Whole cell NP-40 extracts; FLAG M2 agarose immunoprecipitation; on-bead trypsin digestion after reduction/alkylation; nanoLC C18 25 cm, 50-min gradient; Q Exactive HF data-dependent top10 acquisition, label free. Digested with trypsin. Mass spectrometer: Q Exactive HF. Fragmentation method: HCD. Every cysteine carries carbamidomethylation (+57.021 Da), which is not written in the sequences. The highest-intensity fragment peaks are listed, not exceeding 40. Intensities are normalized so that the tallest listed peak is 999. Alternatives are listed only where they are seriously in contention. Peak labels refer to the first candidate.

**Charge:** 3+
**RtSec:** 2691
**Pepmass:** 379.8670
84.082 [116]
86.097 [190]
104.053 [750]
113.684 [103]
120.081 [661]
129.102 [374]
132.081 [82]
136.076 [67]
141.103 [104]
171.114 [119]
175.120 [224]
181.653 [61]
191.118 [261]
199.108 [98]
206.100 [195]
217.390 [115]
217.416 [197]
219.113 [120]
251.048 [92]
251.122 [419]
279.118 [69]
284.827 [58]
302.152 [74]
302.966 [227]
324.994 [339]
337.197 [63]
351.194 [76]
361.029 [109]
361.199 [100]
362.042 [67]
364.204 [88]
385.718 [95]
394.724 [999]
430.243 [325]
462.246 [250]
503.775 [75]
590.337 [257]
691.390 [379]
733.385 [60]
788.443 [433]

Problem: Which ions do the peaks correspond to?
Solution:
175.120,y_1
361.199,y_2
462.246,y_3
590.337,y_4
691.390,y_5
788.443,y_6
394.724,y_6^2
430.243,y_7^2
503.775,y_8^2
279.118,b_2
337.197,y_5-H2O^2
385.718,y_6-H2O^2
251.122,a_2
171.114,int. PT-CO
191.118,int. FA-CO
199.108,int. PT
219.113,int. FA
84.082,imm. K-NH3
104.053,imm. M
120.081,imm. F

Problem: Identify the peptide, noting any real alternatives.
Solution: MFAPTKTWR
Certainty: very strong, 99%